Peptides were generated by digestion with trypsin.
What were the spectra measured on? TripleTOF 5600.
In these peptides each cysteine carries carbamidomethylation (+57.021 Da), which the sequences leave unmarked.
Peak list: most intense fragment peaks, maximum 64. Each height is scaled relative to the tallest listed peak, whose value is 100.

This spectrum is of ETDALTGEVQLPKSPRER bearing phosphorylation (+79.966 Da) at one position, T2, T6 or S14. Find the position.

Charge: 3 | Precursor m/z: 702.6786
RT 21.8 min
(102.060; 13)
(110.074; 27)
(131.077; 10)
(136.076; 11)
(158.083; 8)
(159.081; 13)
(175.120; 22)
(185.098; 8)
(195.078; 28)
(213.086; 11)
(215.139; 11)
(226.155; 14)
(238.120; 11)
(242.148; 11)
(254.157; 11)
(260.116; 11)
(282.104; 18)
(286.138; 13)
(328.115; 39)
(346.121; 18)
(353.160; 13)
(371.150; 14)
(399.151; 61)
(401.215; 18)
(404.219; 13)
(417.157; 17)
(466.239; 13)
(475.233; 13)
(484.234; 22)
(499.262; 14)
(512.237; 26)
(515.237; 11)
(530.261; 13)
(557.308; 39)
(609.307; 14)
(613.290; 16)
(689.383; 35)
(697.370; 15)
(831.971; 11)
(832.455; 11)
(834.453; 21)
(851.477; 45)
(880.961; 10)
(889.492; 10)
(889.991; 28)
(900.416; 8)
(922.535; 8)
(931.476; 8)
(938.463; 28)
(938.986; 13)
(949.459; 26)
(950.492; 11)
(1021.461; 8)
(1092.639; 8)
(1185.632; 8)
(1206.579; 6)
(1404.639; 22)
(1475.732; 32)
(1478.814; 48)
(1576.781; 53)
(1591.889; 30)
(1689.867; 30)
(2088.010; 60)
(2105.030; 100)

ETDALTGEVQLPKS[Phospho]PRER, with S14 as the site. It is S14, and not T6, that fits y7²⁺ at 475.233, y7 at 949.459 and y12 at 1475.732. Localization to S14 is in line with y12 at 1475.732, y13 at 1576.781 and y14 at 1689.867; localization to T2 is not.

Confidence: high
Ions assigned: 175.120 -> y1, 213.086 -> b2-H2O, 215.139 -> int. LT, 226.155 -> int. PK, 242.148 -> int. QL, 286.138 -> int. GEV, 328.115 -> b3-H2O, 346.121 -> b3, 399.151 -> b4-H2O, 417.157 -> b4, 475.233 -> y7²⁺, 512.237 -> b5-H2O, 557.308 -> y4, 613.290 -> b6-H2O, 689.383 -> y12-H3PO4²⁺, 831.971 -> y15-H3PO4²⁺, 851.477 -> y7-H3PO4, 880.961 -> y15²⁺, 889.492 -> y16-H3PO4²⁺, 938.463 -> y16²⁺, 949.459 -> y7, 1092.639 -> y9-H3PO4, 1475.732 -> y12, 1478.814 -> y13-H3PO4, 1576.781 -> y13, 1591.889 -> y14-H3PO4, 1689.867 -> y14